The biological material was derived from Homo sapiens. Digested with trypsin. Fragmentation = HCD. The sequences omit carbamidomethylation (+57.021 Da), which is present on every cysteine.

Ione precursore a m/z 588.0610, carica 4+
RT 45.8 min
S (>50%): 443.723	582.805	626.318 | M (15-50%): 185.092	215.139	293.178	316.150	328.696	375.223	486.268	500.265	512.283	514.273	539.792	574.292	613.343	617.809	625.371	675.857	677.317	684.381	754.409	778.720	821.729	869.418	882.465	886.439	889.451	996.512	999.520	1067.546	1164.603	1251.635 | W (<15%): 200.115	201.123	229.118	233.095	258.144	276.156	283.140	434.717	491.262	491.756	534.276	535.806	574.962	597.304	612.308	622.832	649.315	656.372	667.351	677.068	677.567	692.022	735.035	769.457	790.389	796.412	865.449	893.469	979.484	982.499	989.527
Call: [Carbamyl]-RKGEVASDLVSPANQELHVEK (confidence 0.99)
Monoisotopic mass: 2348.2084 Da | Mass error: +2.7 ppm | Matched intensity: 73% | Backbone bonds with an ion: 17 of 20 | Organism: Homo sapiens | Residues the ladder does not order: K2-E4, S7-D8
Peak assignments: internal SP (185.09); b1 (200.12); internal EV-CO (201.12); internal EV (229.12); y2-H2O (258.14); y2 (276.16); internal PAN (283.14); internal SDL (316.15); y3 (375.22); b8-H2O²⁺ (434.72); b8²⁺ (443.72); b9-H2O²⁺ (491.26); b9-NH3²⁺ (491.76); b9²⁺ (500.27); y4 (512.28); b4 (514.27); y9²⁺ (534.28); y10-NH3²⁺ (574.29); y10²⁺ (582.81); b5 (613.34); y11-NH3²⁺ (617.81); y5 (625.37); y11²⁺ (626.32); b6-NH3 (667.35); y12²⁺ (675.86); b6 (684.38); b19³⁺ (692.02); b20³⁺ (735.04); y6 (754.41); y7-NH3 (865.45); b8-NH3 (869.42); y7 (882.47); b8 (886.44); y8-NH3 (979.48); b9-NH3 (982.50); y8 (996.51); b9 (999.52); y9 (1067.55); y10 (1164.60); y11 (1251.64)